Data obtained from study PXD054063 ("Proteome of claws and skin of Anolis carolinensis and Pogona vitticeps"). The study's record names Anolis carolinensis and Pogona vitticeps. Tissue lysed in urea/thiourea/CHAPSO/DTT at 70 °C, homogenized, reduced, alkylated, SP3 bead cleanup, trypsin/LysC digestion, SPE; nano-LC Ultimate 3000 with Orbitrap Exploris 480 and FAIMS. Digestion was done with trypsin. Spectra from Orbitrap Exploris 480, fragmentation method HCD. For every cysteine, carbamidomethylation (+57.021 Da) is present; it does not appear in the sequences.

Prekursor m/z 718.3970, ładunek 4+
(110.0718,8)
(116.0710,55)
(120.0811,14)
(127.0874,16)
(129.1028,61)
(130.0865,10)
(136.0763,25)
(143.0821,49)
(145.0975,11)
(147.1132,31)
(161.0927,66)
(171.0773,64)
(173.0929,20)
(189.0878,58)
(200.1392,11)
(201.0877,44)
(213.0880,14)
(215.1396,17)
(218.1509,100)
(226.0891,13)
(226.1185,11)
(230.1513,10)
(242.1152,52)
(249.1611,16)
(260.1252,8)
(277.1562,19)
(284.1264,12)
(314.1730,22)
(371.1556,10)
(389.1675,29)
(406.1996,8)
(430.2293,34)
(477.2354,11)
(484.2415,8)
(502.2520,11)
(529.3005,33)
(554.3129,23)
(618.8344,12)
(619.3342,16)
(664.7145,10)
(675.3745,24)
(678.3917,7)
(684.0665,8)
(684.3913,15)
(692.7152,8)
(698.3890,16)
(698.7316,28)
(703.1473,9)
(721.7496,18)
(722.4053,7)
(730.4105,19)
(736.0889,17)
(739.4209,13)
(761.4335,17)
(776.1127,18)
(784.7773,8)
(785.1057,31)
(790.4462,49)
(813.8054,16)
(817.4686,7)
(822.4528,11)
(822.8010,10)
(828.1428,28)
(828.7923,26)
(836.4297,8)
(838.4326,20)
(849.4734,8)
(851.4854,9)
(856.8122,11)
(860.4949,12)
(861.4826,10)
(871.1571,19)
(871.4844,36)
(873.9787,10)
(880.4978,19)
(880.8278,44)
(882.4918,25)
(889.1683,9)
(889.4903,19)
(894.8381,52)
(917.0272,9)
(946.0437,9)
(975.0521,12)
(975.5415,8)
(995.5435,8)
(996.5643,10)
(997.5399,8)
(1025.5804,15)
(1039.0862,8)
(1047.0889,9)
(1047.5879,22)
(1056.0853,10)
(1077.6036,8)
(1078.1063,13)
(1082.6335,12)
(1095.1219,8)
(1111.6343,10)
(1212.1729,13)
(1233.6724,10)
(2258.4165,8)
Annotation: 129.1028 y1-H2O | 130.0865 y1-NH3 | 136.0763 Imm-Y | 145.0975 TA-CO internal | 147.1132 y1 | 161.0927 a2 | 171.0773 b2-H2O | 173.0929 TA internal | 189.0878 b2 | 200.1392 y2-H2O | 201.0877 AE internal | 213.0880 PD internal | 215.1396 LT internal | 218.1509 y2 | 242.1152 b3-H2O | 249.1611 LY-CO internal | 260.1252 b3 | 277.1562 LY internal | 284.1264 PDA internal | 314.1730 AEL internal | 371.1556 b4-H2O | 389.1675 b4 | 406.1996 ELY internal | 430.2293 y4 | 477.2354 AELY internal | 484.2415 b5-H2O | 502.2520 b5 | 529.3005 y5 | 554.3129 y10(2+) | 618.8344 y11(2+) | 619.3342 y11(2+) iso1 | 664.7145 y17(3+) | 675.3745 y12(2+) | 678.3917 b17(3+) | 698.3890 y18(3+) | 730.4105 y13-H2O(2+) | 736.0889 y19(3+) | 739.4209 y13(2+) | 790.4462 y20(3+) | 828.1428 y21(3+) | 838.4326 y8 | 851.4854 y15-H2O(2+) | 860.4949 y15(2+) | 871.1571 y22(3+) | 871.4844 y22(3+) iso1 | 873.9787 b15-NH3(2+) | 882.4918 b15(2+) | 894.8381 y23(3+) | 946.0437 y16(2+) | 996.5643 y17(2+) | 1047.0889 y18(2+) | 1095.1219 y19-NH3(2+) | 1212.1729 b21-H2O(2+)
Suggested sequence: STAELYLTTK[Carbamyl]EIKLEIRPPDVPDAK
Certainty: very likely, 85%
Competing matches: another sequence or form (long shot, 15%)
Elemental formula: C128H212N32O42 | Calculated monoisotopic mass: 2869.5437 Da | Share of listed intensity explained: 64% | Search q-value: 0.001 | Protein match: Titin (TTN, A0ABM5EUM0) | Location: 10110-10134 | Species: Pogona vitticeps | Neutral mass: 2869.559 Da | Order taken from the database: S1-T2, E11-I12, I16-R17, P18-D20, P22-D23